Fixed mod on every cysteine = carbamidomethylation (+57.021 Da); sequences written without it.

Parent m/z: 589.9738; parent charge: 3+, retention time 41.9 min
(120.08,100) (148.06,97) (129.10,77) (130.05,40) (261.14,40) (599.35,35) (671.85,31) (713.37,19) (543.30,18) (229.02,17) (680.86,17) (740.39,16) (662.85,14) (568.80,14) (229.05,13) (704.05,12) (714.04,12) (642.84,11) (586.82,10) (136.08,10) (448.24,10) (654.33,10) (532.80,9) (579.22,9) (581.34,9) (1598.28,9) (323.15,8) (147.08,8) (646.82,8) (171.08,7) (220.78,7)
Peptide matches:
  KATAAGVKQTESTSFLE (confidence 90%)
Modifications: none; Elemental formula: C76H126N20O28; Bond coverage: 6 of 16; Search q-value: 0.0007; Protein match: Proteasome subunit alpha type-6 (PSMA6, P60900); Residues: 164-180; Organism: Homo sapiens; Precursor neutral mass: 1766.900 Da
Peak assignments:
(120.08,100)(imm(F)) (148.06,97)(y1) (129.10,77)(?) (130.05,40)(y1-H2O) (261.14,40)(y2) (599.35,35)(b7) (671.85,31)(b14-H2O^2+) (713.37,19)(?) (543.30,18)(b11^2+) (229.02,17)(?) (680.86,17)(b14^2+) (740.39,16)(?) (662.85,14)(?) (568.80,14)(?) (229.05,13)(?) (704.05,12)(?) (714.04,12)(?) (642.84,11)(?) (586.82,10)(b12^2+) (136.08,10)(?) (448.24,10)(?) (654.33,10)(y12-H2O^2+) (532.80,9)(?) (579.22,9)(?) (581.34,9)(b7-H2O) (1598.28,9)(?) (323.15,8)(?) (147.08,8)(?) (646.82,8)(?) (171.08,7)(?) (220.78,7)(?)

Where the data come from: Sampled organism(s): Homo sapiens. Digestion enzyme: Lys-N. Instrument used: Orbitrap Eclipse. Fragmentation used: HCD.